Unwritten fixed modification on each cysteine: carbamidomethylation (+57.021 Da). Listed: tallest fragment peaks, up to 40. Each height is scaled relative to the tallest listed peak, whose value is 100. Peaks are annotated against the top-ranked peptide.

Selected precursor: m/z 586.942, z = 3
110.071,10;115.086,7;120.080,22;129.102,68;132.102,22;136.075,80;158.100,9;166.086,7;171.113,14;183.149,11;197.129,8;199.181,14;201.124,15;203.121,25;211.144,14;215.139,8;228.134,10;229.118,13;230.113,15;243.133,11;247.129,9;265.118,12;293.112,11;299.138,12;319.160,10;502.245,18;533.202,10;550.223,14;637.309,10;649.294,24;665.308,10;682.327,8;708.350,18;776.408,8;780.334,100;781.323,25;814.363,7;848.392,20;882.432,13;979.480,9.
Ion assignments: y1 = 132.102; imm Y = 136.075; a2 = 203.121; y2-H2O = 229.118; y2 = 247.129; b4 = 502.245; int RDYD = 550.223; a5 = 637.309; b5 = 665.308; b6 = 780.334; b13^2 = 814.363; y7 = 882.432; y8 = 979.480
Hits:
1) MVRDYDPTTRYNDL | good, 90%
PTMs: none; Chemical formula: C75H115N21O26S; Calculated mass: 1757.8043 Da; Intensity explained: 45%; Order not shown by the fragments: M1-D4, T8-N12

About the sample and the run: This one is from Medicago x varia. The study examines how tannin supplementation affects the fate of dietary alfalfa protein along the ruminant digestive tract, using a dynamic in vitro digester under controlled conditions. Peptides and proteins released during digestion were identified by high-resolution LC-MS/MS with label-free quantitation. Undigested sample; no protease applied.